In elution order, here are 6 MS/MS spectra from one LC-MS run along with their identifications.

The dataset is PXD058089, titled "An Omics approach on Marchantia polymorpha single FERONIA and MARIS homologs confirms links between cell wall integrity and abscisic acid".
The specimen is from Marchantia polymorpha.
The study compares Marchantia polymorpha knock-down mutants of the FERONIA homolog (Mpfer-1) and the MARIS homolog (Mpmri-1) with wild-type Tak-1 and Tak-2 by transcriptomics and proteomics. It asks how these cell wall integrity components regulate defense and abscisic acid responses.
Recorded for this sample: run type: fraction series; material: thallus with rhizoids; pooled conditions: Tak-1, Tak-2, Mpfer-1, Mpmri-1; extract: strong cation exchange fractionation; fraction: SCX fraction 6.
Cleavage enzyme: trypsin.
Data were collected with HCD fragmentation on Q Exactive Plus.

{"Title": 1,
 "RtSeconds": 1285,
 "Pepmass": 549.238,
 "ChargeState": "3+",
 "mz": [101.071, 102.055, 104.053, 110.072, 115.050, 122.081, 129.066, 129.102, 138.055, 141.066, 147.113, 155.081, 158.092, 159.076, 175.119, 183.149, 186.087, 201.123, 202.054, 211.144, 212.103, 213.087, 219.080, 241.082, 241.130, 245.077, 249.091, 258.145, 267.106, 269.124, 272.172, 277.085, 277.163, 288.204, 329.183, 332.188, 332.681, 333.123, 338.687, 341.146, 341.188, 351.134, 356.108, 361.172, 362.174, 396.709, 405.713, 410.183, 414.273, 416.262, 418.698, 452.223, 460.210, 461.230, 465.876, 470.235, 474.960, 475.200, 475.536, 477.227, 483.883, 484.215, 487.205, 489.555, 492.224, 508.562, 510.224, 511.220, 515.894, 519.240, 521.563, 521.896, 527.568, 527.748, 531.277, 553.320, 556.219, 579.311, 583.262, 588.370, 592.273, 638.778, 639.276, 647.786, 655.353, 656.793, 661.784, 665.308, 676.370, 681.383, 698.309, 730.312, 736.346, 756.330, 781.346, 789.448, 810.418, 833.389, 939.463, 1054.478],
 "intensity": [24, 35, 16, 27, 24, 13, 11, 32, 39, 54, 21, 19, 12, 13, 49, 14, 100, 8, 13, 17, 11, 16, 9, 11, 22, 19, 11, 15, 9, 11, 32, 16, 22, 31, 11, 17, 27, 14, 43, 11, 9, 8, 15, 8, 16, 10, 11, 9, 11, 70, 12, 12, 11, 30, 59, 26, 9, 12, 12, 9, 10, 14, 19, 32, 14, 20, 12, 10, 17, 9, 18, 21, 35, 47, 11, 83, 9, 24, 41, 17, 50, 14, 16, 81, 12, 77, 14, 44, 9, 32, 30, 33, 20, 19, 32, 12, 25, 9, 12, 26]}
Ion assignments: 101.071 = imm Q, 102.055 = imm E, 104.053 = imm M, 110.072 = imm H, 115.050 = b(2), 129.066 = internal-GA, 158.092 = a(3), 175.119 = y(1), 186.087 = b(3), 219.080 = internal-AM[Oxidation], 245.077 = internal-ED, 249.091 = internal-M[Oxidation]E-CO, 269.124 = b(4)-CH4SO, 277.085 = internal-M[Oxidation]E, 277.163 = y(4)²⁺, 288.204 = y(2), 332.681 = y(5)-NH3²⁺, 333.123 = b(4), 341.188 = y(5)²⁺, 396.709 = y(6)-H2O²⁺, 405.713 = y(6)²⁺, 416.262 = y(3), 461.230 = y(7)-H2O²⁺, 470.235 = y(7)²⁺, 487.205 = y(11)³⁺, 519.240 = y(8)-NH3²⁺, 527.568 = precursor-CH4SO³⁺, 527.748 = y(8)²⁺, 553.320 = y(4), 583.262 = y(9)-H2O²⁺, 592.273 = y(9)²⁺, 647.786 = y(10)-H2O²⁺, 656.793 = y(10)²⁺, 681.383 = y(5), 698.309 = y(11)-CH4SO²⁺, 730.312 = y(11)²⁺, 810.418 = y(6), 939.463 = y(7), 1054.478 = y(8)
Best candidate: GGAM[Oxidation]EEDEEQHQLR at M+1
Estimated confidence: firm, 99%
Calculated monoisotopic mass: 1643.6846 Da

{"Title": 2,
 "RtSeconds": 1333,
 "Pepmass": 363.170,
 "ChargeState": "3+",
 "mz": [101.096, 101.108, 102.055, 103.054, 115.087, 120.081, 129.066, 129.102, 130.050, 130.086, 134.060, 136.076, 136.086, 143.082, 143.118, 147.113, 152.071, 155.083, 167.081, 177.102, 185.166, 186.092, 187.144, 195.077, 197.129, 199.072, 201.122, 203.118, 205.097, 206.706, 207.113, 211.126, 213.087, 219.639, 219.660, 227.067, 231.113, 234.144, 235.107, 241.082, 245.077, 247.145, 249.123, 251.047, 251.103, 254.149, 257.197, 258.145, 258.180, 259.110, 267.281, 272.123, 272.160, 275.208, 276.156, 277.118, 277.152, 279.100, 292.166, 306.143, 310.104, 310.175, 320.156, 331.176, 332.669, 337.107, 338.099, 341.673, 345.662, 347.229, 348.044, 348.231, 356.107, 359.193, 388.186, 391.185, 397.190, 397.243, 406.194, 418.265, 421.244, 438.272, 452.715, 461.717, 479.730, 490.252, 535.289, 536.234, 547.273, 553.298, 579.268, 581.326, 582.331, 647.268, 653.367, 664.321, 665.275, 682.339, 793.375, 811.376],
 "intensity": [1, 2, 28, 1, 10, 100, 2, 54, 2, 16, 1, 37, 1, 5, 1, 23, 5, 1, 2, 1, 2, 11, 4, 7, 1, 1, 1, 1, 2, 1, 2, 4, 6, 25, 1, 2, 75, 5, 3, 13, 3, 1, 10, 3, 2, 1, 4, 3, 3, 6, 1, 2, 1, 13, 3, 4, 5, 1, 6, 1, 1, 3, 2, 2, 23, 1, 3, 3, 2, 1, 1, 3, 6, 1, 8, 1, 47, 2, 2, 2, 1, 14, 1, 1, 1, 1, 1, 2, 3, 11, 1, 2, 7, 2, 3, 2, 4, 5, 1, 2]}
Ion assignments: 101.108 = imm K, 102.055 = a(1), 120.081 = imm F, 129.102 = y(1)-H2O, 130.086 = y(1)-NH3, 136.076 = imm Y, 147.113 = y(1), 211.126 = y(3)-NH3²⁺, 219.639 = y(3)²⁺, 227.067 = internal-ED-H2O, 245.077 = internal-ED, 249.123 = a(2), 251.103 = internal-DY-CO, 257.197 = y(2)-H2O, 258.180 = y(2)-NH3, 259.110 = b(2)-H2O, 275.208 = y(2), 277.118 = b(2), 277.152 = y(4)²⁺, 279.100 = internal-DY, 292.166 = internal-YK, 320.156 = y(7)³⁺, 332.669 = y(5)-H2O²⁺, 341.673 = y(5)²⁺, 397.190 = y(6)-H2O²⁺, 406.194 = y(6)²⁺, 421.244 = y(3)-NH3, 438.272 = y(3), 479.730 = y(7)²⁺, 535.289 = y(4)-H2O, 536.234 = internal-EDYK, 553.298 = y(4), 682.339 = y(5), 793.375 = y(6)-H2O, 811.376 = y(6)
Best candidate: EFEEDYKK
Estimated confidence: firm, 99%
Calculated monoisotopic mass: 1086.4870 Da | Cleavage: one end was not made by the enzyme

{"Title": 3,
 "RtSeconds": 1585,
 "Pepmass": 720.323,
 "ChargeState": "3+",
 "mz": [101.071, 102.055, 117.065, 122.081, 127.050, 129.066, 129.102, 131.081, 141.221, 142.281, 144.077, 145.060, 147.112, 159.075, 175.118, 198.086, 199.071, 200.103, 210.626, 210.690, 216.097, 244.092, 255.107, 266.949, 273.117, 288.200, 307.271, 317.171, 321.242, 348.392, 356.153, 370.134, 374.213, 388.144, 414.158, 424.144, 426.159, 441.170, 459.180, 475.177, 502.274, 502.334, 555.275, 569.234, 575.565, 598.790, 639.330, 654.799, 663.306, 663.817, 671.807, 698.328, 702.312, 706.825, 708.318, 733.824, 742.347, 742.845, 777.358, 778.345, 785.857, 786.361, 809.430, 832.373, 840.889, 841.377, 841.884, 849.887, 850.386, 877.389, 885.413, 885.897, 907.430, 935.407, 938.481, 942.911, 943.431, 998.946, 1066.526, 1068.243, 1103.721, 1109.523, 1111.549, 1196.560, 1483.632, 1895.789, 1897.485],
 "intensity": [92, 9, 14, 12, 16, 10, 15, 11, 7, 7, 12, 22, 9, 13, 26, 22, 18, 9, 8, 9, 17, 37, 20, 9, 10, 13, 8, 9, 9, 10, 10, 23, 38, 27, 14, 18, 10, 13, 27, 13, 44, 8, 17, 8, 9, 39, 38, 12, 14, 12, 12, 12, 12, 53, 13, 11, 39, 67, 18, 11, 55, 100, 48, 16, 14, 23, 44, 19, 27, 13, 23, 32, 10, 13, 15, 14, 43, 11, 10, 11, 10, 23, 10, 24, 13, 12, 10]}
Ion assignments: 101.071 = imm Q, 102.055 = imm E, 117.065 = a(2), 127.050 = b(2)-H2O, 131.081 = internal-SA-CO, 145.060 = b(2), 159.075 = internal-SA, 175.118 = y(1), 198.086 = internal-SQ-H2O, 200.103 = internal-AQ, 216.097 = internal-SQ, 244.092 = internal-QD, 255.107 = b(3)-H2O, 273.117 = b(3), 370.134 = b(4)-H2O, 374.213 = y(3), 388.144 = b(4), 441.170 = b(5)-H2O, 459.180 = b(5), 502.274 = y(4), 555.275 = y(10)²⁺, 569.234 = b(6)-H2O, 598.790 = y(11)²⁺, 639.330 = y(5), 654.799 = y(12)-NH3²⁺, 663.306 = y(12)²⁺, 706.825 = y(13)²⁺, 733.824 = y(14)-NH3²⁺, 742.347 = y(14)²⁺, 742.845 = y(14)²⁺ iso1, 777.358 = y(15)-NH3²⁺, 785.857 = y(15)²⁺, 786.361 = y(15)²⁺ iso1, 809.430 = y(7), 840.889 = y(16)-H2O²⁺, 841.377 = y(16)-NH3²⁺, 841.884 = y(16)-NH3²⁺ iso1, 849.887 = y(16)²⁺, 850.386 = y(16)²⁺ iso1, 885.413 = y(17)²⁺, 938.481 = y(8), 942.911 = y(18)²⁺, 1109.523 = y(10), 1196.560 = y(11)
Best candidate: GSQDAQSASESGNEGLHQAQR at M+2
Estimated confidence: firm, 99%
Calculated monoisotopic mass: 2155.9479 Da

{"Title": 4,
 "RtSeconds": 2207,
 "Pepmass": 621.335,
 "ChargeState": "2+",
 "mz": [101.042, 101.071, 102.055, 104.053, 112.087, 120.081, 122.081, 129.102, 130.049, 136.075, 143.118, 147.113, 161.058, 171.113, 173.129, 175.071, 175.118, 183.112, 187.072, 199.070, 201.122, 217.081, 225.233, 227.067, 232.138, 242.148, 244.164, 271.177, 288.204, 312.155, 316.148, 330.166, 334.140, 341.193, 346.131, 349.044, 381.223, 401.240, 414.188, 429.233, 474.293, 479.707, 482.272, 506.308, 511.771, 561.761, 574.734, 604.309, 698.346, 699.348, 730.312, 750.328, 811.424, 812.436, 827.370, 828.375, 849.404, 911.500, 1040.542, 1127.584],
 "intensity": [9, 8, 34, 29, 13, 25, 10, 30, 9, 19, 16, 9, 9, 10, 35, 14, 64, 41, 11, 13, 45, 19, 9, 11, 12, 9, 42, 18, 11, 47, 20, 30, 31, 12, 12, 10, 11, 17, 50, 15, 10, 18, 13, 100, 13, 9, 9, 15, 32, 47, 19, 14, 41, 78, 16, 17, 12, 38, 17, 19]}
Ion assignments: 102.055 = imm E, 129.102 = y(1)-H2O, 147.113 = y(1), 173.129 = a(2), 183.112 = b(2)-H2O, 201.122 = b(2), 244.164 = y(2), 312.155 = b(3)-H2O, 316.148 = internal-SEV, 330.166 = b(3), 381.223 = y(3), 401.240 = a(4), 429.233 = b(4), 482.272 = y(4), 698.346 = y(6), 699.348 = y(6) iso1, 811.424 = y(7)
Best candidate: LSEVLTDTHPK at M+2
Estimated confidence: firm, 99%
Calculated monoisotopic mass: 1238.6507 Da

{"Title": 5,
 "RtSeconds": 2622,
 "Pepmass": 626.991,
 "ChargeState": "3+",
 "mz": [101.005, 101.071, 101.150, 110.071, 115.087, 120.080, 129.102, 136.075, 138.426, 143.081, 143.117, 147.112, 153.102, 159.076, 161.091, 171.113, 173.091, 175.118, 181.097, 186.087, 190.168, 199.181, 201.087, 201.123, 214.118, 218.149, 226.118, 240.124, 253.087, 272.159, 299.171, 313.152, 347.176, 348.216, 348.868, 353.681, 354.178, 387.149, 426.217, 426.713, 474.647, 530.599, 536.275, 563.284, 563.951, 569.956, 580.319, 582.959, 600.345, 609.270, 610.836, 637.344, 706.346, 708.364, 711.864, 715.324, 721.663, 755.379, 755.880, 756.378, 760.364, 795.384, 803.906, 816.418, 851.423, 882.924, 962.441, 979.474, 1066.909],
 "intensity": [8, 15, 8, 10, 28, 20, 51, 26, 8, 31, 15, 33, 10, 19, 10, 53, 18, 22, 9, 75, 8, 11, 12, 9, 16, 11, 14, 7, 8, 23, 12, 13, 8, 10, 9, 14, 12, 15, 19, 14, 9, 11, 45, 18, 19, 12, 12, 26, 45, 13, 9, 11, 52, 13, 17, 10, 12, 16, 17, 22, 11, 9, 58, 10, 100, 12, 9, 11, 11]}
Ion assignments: 101.071 = imm Q, 129.102 = y(1)-H2O, 136.075 = imm Y, 143.117 = a(2), 147.112 = y(1), 153.102 = b(2)-H2O, 171.113 = b(2), 201.123 = y(2)-NH3, 218.149 = y(2), 272.159 = b(3), 313.152 = internal-PQS, 354.178 = internal-QPQ, 387.149 = internal-PSSD, 426.217 = y(8)²⁺, 536.275 = y(15)³⁺, 569.956 = y(16)³⁺, 610.836 = y(11)²⁺, 711.864 = y(13)²⁺, 755.379 = y(14)²⁺, 755.880 = y(14)²⁺ iso1, 756.378 = y(14)²⁺ iso2, 795.384 = b(15)²⁺, 803.906 = y(15)²⁺, 851.423 = y(8), 979.474 = y(9)
Best candidate: IGTPSSDKLQPQSSYAAK at M+1
Estimated confidence: firm, 99%
Calculated monoisotopic mass: 1876.9531 Da

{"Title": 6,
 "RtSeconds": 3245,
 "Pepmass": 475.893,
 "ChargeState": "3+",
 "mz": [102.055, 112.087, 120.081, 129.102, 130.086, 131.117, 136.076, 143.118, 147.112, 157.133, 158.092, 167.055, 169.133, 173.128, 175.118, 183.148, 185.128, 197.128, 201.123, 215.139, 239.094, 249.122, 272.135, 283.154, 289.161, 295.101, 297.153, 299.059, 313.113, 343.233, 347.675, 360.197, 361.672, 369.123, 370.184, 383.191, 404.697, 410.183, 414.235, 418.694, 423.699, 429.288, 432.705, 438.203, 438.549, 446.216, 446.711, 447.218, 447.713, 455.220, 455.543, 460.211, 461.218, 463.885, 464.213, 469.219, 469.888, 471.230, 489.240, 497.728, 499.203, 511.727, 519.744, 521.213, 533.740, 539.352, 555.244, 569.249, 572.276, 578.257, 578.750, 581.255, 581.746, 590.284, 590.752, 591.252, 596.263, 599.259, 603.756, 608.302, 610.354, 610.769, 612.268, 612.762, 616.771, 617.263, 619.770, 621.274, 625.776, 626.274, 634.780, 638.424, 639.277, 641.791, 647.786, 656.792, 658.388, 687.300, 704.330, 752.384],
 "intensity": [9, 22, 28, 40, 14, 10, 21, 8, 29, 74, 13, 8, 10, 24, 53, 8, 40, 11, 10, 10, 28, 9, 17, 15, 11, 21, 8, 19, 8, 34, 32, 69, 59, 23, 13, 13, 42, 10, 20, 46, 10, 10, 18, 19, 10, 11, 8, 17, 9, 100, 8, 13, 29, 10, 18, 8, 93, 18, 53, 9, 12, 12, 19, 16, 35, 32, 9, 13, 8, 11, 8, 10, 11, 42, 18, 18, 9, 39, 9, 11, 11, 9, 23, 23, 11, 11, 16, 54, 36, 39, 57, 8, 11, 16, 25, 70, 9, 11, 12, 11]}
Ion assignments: 102.055 = imm E, 112.087 = imm R-NH3, 157.133 = a(2), 158.092 = y(1)-NH3, 175.118 = y(1), 185.128 = b(2), 272.135 = y(2)-NH3, 289.161 = y(2), 360.197 = y(3), 469.888 = precursor-H2O³⁺, 471.230 = y(4)-H2O, 489.240 = y(4), 521.213 = y(9)²⁺, 569.249 = y(10)-NH3²⁺, 572.276 = y(5)-H2O, 590.284 = y(5), 612.268 = y(11)-H2O²⁺, 612.762 = y(11)-NH3²⁺, 621.274 = y(11)²⁺, 647.786 = y(12)-H2O²⁺, 656.792 = y(12)²⁺, 687.300 = y(6)-NH3, 704.330 = y(6)
Best candidate: LASIGLENTEANR + a calcium ion in place of two protons (+37.947 Da) (site open)
Estimated confidence: good, 90%